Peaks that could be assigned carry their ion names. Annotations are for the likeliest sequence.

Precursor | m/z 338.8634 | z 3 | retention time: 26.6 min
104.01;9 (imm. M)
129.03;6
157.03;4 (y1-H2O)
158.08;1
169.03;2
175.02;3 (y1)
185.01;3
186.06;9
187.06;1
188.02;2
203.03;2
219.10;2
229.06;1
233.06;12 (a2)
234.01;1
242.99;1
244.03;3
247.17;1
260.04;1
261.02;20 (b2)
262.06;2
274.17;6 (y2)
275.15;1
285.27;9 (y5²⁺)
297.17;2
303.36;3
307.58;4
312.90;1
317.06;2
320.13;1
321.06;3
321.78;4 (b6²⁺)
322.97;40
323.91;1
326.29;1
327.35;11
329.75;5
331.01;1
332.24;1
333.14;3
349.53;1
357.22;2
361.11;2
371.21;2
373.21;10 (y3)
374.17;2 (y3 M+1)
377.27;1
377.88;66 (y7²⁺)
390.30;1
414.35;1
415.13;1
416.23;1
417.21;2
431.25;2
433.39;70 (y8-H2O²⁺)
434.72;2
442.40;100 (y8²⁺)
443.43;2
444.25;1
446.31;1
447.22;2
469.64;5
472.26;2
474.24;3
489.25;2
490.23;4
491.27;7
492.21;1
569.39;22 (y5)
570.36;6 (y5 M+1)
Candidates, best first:
1. MEGKPVVVR (0.99)
Elemental formula: C44H79N13O12S
Error: -0.8 ppm
Intensity explained: 67%
Bonds covered: 6 of 8
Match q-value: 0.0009
Taxon: Thermaerobacillus caldiproteolyticus
Residues whose order the peaks leave open: G3-K4, P5-V6

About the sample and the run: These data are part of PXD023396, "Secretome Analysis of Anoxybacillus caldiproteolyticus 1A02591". The sample comes from Thermaerobacillus caldiproteolyticus. Secreted proteases of a thermophilic deep-sea hydrothermal vent bacterium were surveyed to understand its role in organic nitrogen degradation. The strain was grown in casein medium and the culture supernatant proteome was analysed in a single run. Experimental condition: strain: 1A02591; material: culture supernatant (secretome); medium: casein medium (0.3% casein, 0.2% yeast extract, artificial seawater, pH 7.5); time: 12 h growth at 55°C; extract: TCA/acetone precipitated proteins, trypsin digest; genome: JAEILW000000000. For digestion, trypsin was used. Spectra from LTQ Orbitrap Elite, fragmentation method CID. Fragment m/z values are accurate only to about 0.5.